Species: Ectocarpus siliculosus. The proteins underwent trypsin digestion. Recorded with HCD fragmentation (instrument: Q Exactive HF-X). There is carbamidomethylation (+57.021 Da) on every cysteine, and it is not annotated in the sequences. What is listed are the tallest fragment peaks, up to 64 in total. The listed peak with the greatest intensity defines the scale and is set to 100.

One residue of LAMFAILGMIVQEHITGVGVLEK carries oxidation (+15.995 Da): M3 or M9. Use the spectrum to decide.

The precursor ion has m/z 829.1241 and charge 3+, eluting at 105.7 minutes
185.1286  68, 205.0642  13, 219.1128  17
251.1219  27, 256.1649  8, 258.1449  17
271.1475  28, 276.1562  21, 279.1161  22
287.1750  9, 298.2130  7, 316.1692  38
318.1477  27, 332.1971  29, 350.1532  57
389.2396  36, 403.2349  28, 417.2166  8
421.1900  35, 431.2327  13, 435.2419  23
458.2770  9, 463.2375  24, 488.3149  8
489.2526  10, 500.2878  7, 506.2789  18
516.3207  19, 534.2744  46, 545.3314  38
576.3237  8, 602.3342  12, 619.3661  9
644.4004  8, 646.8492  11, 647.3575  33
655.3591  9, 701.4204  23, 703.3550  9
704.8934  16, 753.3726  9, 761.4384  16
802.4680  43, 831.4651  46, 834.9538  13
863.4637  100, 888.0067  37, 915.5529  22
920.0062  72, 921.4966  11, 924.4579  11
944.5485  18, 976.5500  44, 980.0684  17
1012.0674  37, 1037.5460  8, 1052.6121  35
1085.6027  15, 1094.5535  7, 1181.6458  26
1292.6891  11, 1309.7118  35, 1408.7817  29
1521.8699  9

Result: site M9, LAMFAILGM[Oxidation]IVQEHITGVGVLEK. A fit to b(5) at 534.2744, y(16)++ at 863.4637 and y(17)++ at 920.0062 is obtained with M9 and not with M3.

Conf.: very high
Peak annotations: y(16)++ at 863.4637, y(17)++ at 920.0062, b(2) at 185.1286, int. AMF at 350.1532, b(5) at 534.2744, y(16)-CH4SO++ at 831.4651, y(18)++ at 976.5500, y(8) at 802.4680, b(3) at 316.1692, y(5) at 545.3314, y(17)-CH4SO++ at 888.0067, y(19)++ at 1012.0674, y(3) at 389.2396, y(12) at 1309.7118, y(10) at 1052.6121, int. AMFA at 421.1900, b(6) at 647.3575, y(13) at 1408.7817, int. FAI at 332.1971, int. MF-CO at 251.1219, int. LGM[Oxidation] at 318.1477, y(11) at 1181.6458, b(4) at 463.2375, a(4) at 435.2419, y(7) at 701.4204, y(9) at 915.5529, int. MF at 279.1161, y(2) at 276.1562, a(5) at 506.2789, y(18)-CH4SO++ at 944.5485, y(2)-H2O at 258.1449, int. FA at 219.1128, y(19)-CH4SO++ at 980.0684, y(13)++ at 704.8934, y(14)++ at 761.4384, y(20)++ at 1085.6027, int. GM[Oxidation] at 205.0642, y(15)++ at 834.9538, int. ILGM[Oxidation] at 431.2327, y(12)-NH3++ at 646.8492, y(12)-NH3 at 1292.6891, y(9)++ at 458.2770, y(12)++ at 655.3591, y(14) at 1521.8699, a(6) at 619.3661, int. GM[Oxidation]IV at 417.2166, int. VGV at 256.1649, y(6) at 644.4004, int. AIL at 298.2130